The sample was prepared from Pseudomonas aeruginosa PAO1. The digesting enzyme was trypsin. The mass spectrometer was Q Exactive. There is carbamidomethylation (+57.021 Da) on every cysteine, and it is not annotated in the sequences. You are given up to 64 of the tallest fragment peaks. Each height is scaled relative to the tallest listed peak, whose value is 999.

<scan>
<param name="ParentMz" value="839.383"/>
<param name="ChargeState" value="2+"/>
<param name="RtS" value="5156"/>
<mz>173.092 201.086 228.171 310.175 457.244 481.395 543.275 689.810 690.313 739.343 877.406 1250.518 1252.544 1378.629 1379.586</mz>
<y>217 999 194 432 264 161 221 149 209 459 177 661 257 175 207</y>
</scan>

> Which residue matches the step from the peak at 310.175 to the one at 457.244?
A residue mass of 147.068, that of phenylalanine (F), matches the observed gap of 147.069.

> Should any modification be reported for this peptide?
No, nothing to report.

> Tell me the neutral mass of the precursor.
1676.751 Da, which is the difference m/z − 1.00728 multiplied by 2.

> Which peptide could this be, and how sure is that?
AEVKDEEYQEFYK (very high)

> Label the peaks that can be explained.
a2+ = 173.092, b2+ = 201.086, VK internal = 228.171, y2+ = 310.175, y3+ = 457.244, b5+ = 543.275, y10++ = 689.810, y10++ M+1 = 690.313, y11++ = 739.343, y6+ = 877.406, y9+ = 1250.518

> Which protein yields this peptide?
Chaperone protein HtpG (htpG, Q9I3C5), residues 245 to 257.

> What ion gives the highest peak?
Peak at m/z 201.086, assigned b2+: the first 2 residues (AE), charge 1+.

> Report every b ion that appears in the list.
b2 and b5.